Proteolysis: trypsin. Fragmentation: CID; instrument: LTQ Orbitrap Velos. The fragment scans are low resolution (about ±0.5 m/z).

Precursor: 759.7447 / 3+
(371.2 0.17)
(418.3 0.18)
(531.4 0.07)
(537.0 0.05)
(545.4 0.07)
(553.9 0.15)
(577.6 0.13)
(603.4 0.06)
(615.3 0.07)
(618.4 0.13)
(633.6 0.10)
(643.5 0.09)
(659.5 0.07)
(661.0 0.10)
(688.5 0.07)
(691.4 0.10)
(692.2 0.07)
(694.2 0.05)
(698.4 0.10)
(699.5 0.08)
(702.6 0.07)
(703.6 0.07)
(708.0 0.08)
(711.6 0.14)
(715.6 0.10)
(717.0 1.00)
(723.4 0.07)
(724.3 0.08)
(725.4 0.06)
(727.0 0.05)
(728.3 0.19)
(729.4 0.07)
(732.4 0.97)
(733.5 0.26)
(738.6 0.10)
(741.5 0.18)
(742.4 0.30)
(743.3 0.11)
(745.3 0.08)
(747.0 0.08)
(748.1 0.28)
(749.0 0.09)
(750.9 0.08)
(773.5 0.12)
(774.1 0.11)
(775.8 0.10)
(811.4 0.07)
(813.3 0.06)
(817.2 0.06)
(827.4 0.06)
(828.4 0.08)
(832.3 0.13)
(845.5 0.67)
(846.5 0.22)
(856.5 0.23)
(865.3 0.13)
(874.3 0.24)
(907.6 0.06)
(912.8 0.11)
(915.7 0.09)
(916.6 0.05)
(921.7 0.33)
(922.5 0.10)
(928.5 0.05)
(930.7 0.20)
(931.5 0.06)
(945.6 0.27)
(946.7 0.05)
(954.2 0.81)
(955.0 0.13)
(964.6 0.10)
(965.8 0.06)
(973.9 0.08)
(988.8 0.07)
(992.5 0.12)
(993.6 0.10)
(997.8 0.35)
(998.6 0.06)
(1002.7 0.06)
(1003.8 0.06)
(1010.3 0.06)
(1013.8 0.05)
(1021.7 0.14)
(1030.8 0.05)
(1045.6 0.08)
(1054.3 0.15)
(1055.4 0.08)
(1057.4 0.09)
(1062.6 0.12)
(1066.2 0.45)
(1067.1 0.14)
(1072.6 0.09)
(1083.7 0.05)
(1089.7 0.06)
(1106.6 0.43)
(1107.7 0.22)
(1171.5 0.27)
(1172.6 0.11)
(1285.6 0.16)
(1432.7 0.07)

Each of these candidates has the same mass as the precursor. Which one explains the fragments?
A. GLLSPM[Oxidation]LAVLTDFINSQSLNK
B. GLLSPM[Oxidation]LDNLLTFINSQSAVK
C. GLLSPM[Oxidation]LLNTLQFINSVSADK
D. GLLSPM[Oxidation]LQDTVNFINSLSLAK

It is D, GLLSPM[Oxidation]LQDTVNFINSLSLAK.

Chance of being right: 99%
Fragment assignments: {"418.3": "y4", "531.4": "y5", "618.4": "y6", "732.4": "y7", "845.5": "y8", "992.5": "y9", "1106.6": "y10", "553.9": "y10++", "603.4": "y11++", "711.6": "y13++", "832.3": "y15++", "954.2": "y17++", "997.8": "y18++", "1054.3": "y19++", "371.2": "b4", "615.3": "b6", "728.3": "b7", "856.5": "b8", "1072.6": "b10", "1171.5": "b11", "1285.6": "b12", "643.5": "b12++", "1432.7": "b13", "717.0": "b13++", "773.5": "b14++", "930.7": "b17++", "973.9": "b18++", "1030.8": "b19++", "1066.2": "b20++", "827.4": "y8-H2O", "708.0": "b13-H2O++", "921.7": "b17-H2O++", "1021.7": "b19-H2O++", "729.4": "b7 M+1", "733.5": "y7 M+1", "846.5": "y8 M+1", "993.6": "y9 M+1", "1107.7": "y10 M+1", "1172.6": "b11 M+1"}